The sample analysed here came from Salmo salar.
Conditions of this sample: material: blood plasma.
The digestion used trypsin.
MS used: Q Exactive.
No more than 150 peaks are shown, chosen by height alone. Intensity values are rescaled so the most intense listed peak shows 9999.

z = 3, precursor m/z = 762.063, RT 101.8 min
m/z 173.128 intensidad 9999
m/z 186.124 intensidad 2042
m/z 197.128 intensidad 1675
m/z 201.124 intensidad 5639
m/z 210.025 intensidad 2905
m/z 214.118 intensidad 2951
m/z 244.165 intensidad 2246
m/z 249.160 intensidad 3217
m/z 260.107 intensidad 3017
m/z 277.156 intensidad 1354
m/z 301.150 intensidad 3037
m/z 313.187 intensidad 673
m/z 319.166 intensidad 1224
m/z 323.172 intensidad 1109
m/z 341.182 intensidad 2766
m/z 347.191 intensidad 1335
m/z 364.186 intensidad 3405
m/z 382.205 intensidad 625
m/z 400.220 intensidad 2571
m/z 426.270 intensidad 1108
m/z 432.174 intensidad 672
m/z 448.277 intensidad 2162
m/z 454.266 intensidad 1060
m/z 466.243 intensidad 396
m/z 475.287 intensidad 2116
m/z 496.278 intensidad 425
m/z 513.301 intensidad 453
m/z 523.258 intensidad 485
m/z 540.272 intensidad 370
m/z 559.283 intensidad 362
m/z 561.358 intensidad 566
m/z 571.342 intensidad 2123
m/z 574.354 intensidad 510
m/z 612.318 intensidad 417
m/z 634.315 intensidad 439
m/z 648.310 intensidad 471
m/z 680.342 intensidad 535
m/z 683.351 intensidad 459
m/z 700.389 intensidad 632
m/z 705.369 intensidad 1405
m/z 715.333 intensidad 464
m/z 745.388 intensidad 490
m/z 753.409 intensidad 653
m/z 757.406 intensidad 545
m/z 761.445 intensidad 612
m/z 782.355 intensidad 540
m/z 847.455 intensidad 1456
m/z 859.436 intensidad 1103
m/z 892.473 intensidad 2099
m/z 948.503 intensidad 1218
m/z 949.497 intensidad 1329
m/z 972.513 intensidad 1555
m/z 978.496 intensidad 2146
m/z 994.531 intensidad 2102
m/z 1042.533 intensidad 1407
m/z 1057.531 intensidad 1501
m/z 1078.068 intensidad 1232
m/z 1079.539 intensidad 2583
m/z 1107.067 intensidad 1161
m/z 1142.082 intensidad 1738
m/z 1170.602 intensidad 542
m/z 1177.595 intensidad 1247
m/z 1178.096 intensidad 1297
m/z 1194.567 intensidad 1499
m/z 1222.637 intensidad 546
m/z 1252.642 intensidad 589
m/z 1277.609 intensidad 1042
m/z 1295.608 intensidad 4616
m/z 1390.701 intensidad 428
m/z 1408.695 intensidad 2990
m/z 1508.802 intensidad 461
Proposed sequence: SLYISVNVLTDTGSEMVKAEK
Conf.: very strong
Other contenders: -
PTMs: none
Calculated monoisotopic mass: 2283.1668 Da
Bond coverage: 10 of 20
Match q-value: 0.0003
Neutral mass: 2283.167 Da
Peaks accounted for: a2+ 173.128, b2+ 201.124, internal SVN 301.150, internal VNV 313.187, y3+ 347.191, b3+ 364.186, internal SVNV 400.220, internal VNVL 426.270, y4+ 475.287, y10++ 540.272, y5+ 574.354, y12++ 648.310, y14-H2O++ 745.388, y9+ 978.496, y19++ 1042.533, y10+ 1079.539, y11+ 1194.567, y12-H2O+ 1277.609, y12+ 1295.608, y13+ 1408.695